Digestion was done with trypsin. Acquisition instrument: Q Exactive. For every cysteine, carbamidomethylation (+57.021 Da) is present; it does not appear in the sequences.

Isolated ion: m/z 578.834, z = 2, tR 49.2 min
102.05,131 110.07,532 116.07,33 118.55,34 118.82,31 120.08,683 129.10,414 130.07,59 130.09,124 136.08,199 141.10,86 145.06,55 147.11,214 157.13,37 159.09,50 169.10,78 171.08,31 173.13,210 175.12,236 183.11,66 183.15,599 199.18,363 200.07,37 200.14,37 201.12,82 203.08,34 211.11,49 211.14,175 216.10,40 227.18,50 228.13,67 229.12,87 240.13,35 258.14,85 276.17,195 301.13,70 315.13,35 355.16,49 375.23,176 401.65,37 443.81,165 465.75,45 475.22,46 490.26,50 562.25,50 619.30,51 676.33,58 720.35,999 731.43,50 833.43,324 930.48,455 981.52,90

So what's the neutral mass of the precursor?
It is 1155.653 Da, since (m/z − 1.00728) × 2 gives that value.

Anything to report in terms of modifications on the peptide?
Nope.

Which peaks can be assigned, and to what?
| m/z | ion |
|---|---|
| 175.12 | y1 +R |
| 375.23 | y3 +SL |
| 490.26 | y4 +D |
| 619.30 | y5 +E |
| 720.35 | y6 +T |
| 833.43 | y7 +I |
| 930.48 | y8 +P |
| 465.75 | y8^2+ |
| 227.18 | b2 +LI |
| 199.18 | a2 |
| 102.05 | Imm-E |

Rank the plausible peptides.
* LIPITEDSLR	confident

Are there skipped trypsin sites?
Zero missed sites.